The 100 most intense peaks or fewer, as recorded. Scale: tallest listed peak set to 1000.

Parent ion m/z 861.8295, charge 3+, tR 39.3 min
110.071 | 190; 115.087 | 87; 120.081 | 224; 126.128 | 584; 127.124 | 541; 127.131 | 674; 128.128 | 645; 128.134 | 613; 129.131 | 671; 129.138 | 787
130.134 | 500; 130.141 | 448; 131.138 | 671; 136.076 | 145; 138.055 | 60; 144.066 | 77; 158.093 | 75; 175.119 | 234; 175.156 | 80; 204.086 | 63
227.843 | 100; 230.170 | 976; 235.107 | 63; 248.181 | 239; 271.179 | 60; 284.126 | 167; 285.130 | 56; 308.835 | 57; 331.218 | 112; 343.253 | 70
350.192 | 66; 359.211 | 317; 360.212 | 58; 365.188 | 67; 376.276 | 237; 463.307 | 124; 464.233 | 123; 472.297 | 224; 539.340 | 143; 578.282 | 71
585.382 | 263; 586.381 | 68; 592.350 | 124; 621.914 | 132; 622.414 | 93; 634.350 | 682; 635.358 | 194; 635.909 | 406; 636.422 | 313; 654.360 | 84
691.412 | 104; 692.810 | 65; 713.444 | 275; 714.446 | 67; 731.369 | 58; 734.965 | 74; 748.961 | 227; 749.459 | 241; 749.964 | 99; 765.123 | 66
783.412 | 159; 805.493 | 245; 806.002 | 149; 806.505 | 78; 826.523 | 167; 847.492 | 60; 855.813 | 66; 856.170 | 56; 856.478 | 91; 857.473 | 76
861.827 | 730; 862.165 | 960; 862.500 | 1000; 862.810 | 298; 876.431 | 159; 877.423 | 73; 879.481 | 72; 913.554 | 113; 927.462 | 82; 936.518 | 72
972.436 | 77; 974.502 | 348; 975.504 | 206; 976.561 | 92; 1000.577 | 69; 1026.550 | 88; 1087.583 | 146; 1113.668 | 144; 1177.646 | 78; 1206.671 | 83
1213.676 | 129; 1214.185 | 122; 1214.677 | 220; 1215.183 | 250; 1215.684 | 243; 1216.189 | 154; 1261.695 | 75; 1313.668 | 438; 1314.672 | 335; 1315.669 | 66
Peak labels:
reporter	126.128
reporter	127.124
reporter	127.131
reporter	128.128
reporter	128.134
reporter	129.131
reporter	129.138
reporter	130.134
reporter	130.141
reporter	131.138
y1-NH3	158.093
y1	175.119
whole tag	230.170
y2-NH3	271.179
a1	331.218
b1	359.211
b1 13C	360.212
b2	472.297
b3	585.382
b3 13C	586.381
y6	634.350
y6 13C	635.358
b7 2+	635.909
b4	713.444
b4 13C	714.446
y7-H2O	731.369
b9 2+	748.961
b9 2+ 13C	749.459
b9 2+ 13C2	749.964
b10 2+	805.493
b5	826.523
parent-H2O 3+	855.813
parent-NH3 3+	856.170
parent 3+	861.827
parent 3+ 13C	862.165
parent 3+ 13C2	862.500
y8	877.423
y14 2+	879.481
b6	913.554
y9	974.502
y9 13C	975.504
y10	1087.583
y12	1313.668
y12 13C	1314.672
y12 13C2	1315.669
Likeliest peptide: (tmt)-ELLQLSK(tmt)PELPQDGTSTLR - 99%
Formula: C108[13C]8H197N27[15N]2O36 | Calculated monoisotopic mass: 2582.4685 Da | Intensity explained: 70% | Bond coverage: 12 of 18 | Organism: Homo sapiens | Observed mass: 2582.467 Da | Order not shown by the fragments: P8-E9, Q12-D13, G14-L18

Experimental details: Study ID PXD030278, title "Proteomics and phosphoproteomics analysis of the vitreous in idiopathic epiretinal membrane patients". Sample: Homo sapiens. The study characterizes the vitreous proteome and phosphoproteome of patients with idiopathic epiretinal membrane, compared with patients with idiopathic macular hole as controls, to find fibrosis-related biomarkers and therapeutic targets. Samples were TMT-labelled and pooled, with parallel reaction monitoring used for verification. Protease used: trypsin. The peptide ions were fragmented by HCD; the mass spectrometer was Orbitrap Exploris 480.